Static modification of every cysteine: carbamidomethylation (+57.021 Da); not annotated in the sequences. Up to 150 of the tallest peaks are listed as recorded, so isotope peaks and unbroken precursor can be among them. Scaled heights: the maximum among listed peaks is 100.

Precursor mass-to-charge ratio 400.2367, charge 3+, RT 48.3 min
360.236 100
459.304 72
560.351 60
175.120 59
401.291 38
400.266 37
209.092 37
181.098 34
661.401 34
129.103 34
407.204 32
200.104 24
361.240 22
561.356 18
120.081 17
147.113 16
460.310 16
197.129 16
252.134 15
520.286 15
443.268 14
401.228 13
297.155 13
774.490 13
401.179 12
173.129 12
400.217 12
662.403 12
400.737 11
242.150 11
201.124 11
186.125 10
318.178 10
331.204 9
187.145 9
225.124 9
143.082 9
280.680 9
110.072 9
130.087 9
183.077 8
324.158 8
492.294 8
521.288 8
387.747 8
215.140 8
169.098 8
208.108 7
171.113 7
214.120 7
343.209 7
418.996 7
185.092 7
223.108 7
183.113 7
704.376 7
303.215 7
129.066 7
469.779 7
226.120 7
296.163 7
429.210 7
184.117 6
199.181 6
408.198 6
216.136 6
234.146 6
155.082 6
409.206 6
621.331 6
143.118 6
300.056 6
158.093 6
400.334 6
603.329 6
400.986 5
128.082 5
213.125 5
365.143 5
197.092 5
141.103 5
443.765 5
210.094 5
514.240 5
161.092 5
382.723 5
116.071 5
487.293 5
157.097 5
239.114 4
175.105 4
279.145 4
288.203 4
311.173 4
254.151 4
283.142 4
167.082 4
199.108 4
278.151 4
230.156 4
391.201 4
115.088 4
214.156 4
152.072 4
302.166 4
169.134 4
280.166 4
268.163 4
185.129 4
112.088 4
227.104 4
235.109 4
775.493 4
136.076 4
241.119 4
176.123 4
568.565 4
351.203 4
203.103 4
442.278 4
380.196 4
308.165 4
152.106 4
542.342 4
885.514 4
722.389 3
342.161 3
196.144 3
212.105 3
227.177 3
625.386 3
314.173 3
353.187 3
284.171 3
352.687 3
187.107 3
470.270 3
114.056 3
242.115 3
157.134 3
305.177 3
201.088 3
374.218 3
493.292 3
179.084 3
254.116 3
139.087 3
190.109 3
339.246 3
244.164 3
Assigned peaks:
m/z 175.120: y(1)
m/z 303.215: y(2)
m/z 360.236: y(3)
m/z 459.304: y(4)
m/z 230.156: y(4)^2+
m/z 560.351: y(5)
m/z 280.680: y(5)^2+
m/z 661.401: y(6)
m/z 331.204: y(6)^2+
m/z 774.490: y(7)
m/z 387.747: y(7)^2+
m/z 487.293: y(9)^2+
m/z 226.120: b(2)
m/z 297.155: b(3)
m/z 158.093: y(1)-17
m/z 343.209: y(3)-17
m/z 442.278: y(4)-17
m/z 542.342: y(5)-18
m/z 885.514: y(8)-17
m/z 208.108: b(2)-18
m/z 209.092: b(2)-17
m/z 279.145: b(3)-18
m/z 407.204: b(4)-18
m/z 520.286: b(5)-18
m/z 722.389: b(7)-18
m/z 129.103: VG-28 internal
m/z 141.103: PA-28 internal
m/z 157.097: VG internal
m/z 169.098: PA internal
m/z 173.129: TV-28 internal
m/z 183.113: TV-18 internal
m/z 185.092: TT-18 internal
m/z 186.125: GK internal
m/z 187.145: LT-28 internal
m/z 197.129: LT-18 internal
m/z 200.104: AQ internal
m/z 201.124: TV internal
m/z 203.103: TT internal
m/z 214.156: QL-28 internal
m/z 215.140: LT internal
m/z 242.150: QL internal
m/z 112.088: immonium R-17
m/z 176.123: y(1) 13C
m/z 210.094: b(2)-17 13C
m/z 361.240: y(3) 13C
m/z 460.310: y(4) 13C
m/z 521.288: b(5)-18 13C
m/z 561.356: y(5) 13C
m/z 662.403: y(6) 13C
m/z 775.493: y(7) 13C
Proposed sequence: QPAQLTTVGKR - high, 99%
Formula: C51H91N17O16; Monoisotopic mass: 1197.6830 Da; Mass error: +4.4 ppm; Intensity explained: 55%; From protein: Adenylosuccinate lyase (ADSL, P30566); Species: Homo sapiens; Neutral mass: 1197.688 Da; Peptide ends: one end was not made by the enzyme

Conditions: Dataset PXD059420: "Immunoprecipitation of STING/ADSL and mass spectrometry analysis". Source species: Homo sapiens. Anti-Flag immunoprecipitation with Flag peptide elution, SDS-PAGE with Coomassie staining, in-gel trypsin digestion (GluC for the kinase assay), LC-MS/MS on an Orbitrap Elite. The sample: strain: BT-549; material: cells; genotype: Flag-STING expression; treatment: anti-Flag immunoprecipitation. Protease for the digest: trypsin. Fragment spectra were generated by HCD and measured on LTQ Orbitrap Elite.